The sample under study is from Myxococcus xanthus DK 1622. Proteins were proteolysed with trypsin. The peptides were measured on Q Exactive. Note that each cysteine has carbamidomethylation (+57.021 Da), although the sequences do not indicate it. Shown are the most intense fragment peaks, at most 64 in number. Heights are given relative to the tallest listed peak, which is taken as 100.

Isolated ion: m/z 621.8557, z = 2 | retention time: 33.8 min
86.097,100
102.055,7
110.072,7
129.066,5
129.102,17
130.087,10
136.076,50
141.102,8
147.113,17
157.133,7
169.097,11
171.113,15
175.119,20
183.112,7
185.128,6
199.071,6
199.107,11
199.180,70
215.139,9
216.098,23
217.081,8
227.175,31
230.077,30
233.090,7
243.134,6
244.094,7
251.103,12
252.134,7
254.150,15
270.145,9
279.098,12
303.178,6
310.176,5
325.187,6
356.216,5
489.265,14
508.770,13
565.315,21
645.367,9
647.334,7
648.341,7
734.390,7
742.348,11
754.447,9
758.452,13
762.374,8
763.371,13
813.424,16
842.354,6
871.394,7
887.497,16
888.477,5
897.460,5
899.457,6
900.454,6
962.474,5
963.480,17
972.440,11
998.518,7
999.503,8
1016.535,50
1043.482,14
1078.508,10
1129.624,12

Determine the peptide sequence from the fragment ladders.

The precursor's neutral mass is 1241.697 Da, given m/z 621.8557 and charge 2+.

y ladder (C-terminus first), start = water + proton (19.018):
y1 147.113: +128.095 = K
y ion 489.265: +342.152 = an unassigned stretch
y ion 645.367: +156.102 = R
y ion 758.452: +113.085 = L/I
y ion 887.497: +129.045 = E
y ion 1016.535: +129.038 = E
y ion 1129.624: +113.089 = L/I
What is left from the last y ion to MH+: 113.08 = L/I

In the b series, reading runs from the N-terminus and begins at a proton (1.007):
b2 227.175: +226.168 = a gap consistent with L/I + L/I
b3 356.216: +129.041 = E
b ion 754.447: +398.231 = an unassigned stretch

Combined: LLEELR[342.152 Da]K. These steps give only the mass of each gap. Read L as L or I.

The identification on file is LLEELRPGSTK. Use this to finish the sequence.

342.152: PGST, 342.154 by calculation
Peptide mass: 1241.698 Da (calculated).

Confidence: secure
Peak assignments:
- 86.097: imm(L/I)
- 102.055: imm(E)
- 129.102: y1-H2O
- 130.087: y1-NH3
- 147.113: y1
- 199.180: a2
- 215.139: int LE-CO
- 227.175: b2
- 243.134: int LE
- 356.216: b3
- 489.265: y5
- 508.770: y9 2+
- 565.315: y10 2+
- 645.367: y6
- 754.447: b6
- 758.452: y7
- 887.497: y8
- 998.518: y9-H2O
- 999.503: y9-NH3
- 1016.535: y9
- 1129.624: y10